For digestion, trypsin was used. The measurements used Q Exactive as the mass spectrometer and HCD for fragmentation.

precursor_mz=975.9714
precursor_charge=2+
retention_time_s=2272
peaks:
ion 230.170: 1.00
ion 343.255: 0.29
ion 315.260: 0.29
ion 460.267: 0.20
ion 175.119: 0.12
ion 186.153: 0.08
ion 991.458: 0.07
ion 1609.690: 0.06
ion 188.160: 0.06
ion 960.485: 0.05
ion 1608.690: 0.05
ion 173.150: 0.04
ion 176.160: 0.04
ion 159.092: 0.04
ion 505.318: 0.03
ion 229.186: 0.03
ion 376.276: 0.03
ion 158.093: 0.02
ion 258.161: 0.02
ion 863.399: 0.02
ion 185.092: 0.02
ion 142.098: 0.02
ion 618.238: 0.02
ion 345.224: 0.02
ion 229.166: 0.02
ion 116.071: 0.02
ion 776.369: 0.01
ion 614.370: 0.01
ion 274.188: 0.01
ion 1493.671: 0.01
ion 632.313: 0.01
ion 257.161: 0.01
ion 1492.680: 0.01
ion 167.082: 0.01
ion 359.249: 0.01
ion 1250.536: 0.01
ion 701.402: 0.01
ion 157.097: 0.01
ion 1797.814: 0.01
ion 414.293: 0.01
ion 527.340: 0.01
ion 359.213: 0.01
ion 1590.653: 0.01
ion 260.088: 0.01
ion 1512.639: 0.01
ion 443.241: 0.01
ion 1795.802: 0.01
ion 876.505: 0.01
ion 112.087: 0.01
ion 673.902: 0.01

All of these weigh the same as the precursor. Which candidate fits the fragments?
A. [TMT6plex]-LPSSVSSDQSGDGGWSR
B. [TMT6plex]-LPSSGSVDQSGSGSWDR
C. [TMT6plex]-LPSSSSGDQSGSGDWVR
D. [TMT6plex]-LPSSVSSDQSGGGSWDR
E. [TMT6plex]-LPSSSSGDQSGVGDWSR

(C)

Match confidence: very high
Fragment assignments: 112.087: immonium R-NH3, 157.097: internal-PS-CO, 158.093: y1-NH3+, 159.092: immonium W, 167.082: internal-PS-H2O, 175.119: y1+, 185.092: internal-PS, 230.170: intact tag, 257.161: y2-NH3+, 260.088: internal-SGD, 274.188: y2+, 315.260: a1+, 343.255: b1+, 443.241: y3-NH3+, 460.267: y3+, 527.340: b3+, 614.370: b4+, 632.313: y5+, 701.402: b5+, 776.369: y7+, 863.399: y8+, 960.485: b8+, 991.458: y9+, 1250.536: y12+, 1608.690: y16+, 1609.690: y16+ iso1